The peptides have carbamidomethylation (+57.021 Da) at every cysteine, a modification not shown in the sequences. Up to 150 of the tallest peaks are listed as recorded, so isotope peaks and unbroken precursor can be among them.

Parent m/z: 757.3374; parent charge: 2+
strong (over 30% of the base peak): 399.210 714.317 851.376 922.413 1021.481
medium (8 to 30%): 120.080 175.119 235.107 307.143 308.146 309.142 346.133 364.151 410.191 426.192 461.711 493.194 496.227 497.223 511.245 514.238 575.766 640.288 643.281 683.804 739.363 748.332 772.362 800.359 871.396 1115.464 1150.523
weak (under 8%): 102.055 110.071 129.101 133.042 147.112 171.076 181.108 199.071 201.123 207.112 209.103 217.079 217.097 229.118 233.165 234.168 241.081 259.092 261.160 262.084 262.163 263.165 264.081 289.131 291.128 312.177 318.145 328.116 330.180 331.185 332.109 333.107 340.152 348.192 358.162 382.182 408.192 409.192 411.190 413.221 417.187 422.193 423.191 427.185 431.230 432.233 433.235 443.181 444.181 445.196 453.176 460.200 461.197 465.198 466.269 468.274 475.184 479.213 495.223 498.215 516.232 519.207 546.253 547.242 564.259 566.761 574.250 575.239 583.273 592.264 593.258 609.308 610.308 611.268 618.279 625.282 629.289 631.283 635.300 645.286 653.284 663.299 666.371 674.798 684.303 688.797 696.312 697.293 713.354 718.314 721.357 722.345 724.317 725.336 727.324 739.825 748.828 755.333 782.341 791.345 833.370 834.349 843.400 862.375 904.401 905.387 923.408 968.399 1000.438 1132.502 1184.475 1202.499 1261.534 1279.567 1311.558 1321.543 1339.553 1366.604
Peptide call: FSEEVAHAEDSHR
Est. probability: 0.99
Modifications: none; Precursor error: +0.6 ppm; Backbone bonds with an ion: 12 of 12; Protein: Uncharacterized protein (TGME49_217680, S8EUV4); Residues: 1011-1023; Organism: Toxoplasma gondii
Explained peaks: y1 175.119, y2 312.177, y3 399.210, y4 514.238, y5 643.281, y6 714.317, y7 851.376, y7^2+ 426.192, y8 922.413, y8^2+ 461.711, y9 1021.481, y9^2+ 511.245, y10 1150.523, y10^2+ 575.766, y11 1279.567, y11^2+ 640.288, y12 1366.604, y12^2+ 683.804, b2 235.107, b3 364.151, b4 493.194, b5 592.264, b6 663.299, b7 800.359, b8 871.396, b9 1000.438, b10 1115.464, b11 1202.499, b12 1339.553, y3-NH3 382.182, y4-H2O 496.227, y6-H2O 696.312, y6-NH3 697.293, y7-H2O 833.370, y7-NH3 834.349, y7-H2O^2+ 417.187, y8-H2O 904.401, y8-NH3 905.387, y10-H2O^2+ 566.761, y11-H2O^2+ 631.283, y12-H2O^2+ 674.798, b2-H2O 217.097, b4-H2O 475.184, b5-H2O 574.250, b6-H2O 645.286, b7-H2O 782.341, b11-H2O 1184.475, b12-H2O 1321.543, a2 207.112, a4 465.198, a6 635.300, a7 772.362, a8 843.400, a12 1311.558, precursor-H2O^2+ 748.332, internal-AH-CO 181.108, internal-EV-CO 201.123, internal-AH 209.103, internal-EV 229.118, internal-EE-H2O 241.081, internal-EE 259.092, internal-EDS 332.109, internal-EEV-H2O 340.152, internal-EEV 358.162, internal-SEEV 445.196, internal-HAED 453.176, E immonium 102.055, H immonium 110.071, F immonium 120.080, y12^2+ isotope 684.303, precursor-H2O^2+ isotope 748.828, y8 isotope 923.408

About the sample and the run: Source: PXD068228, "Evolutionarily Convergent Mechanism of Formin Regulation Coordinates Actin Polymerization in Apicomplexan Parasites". Organism(s): Toxoplasma gondii ME49. Sample details: strain: ME49; extract: in-gel tryptic digest. Digested with trypsin. Acquisition was done on Orbitrap Eclipse.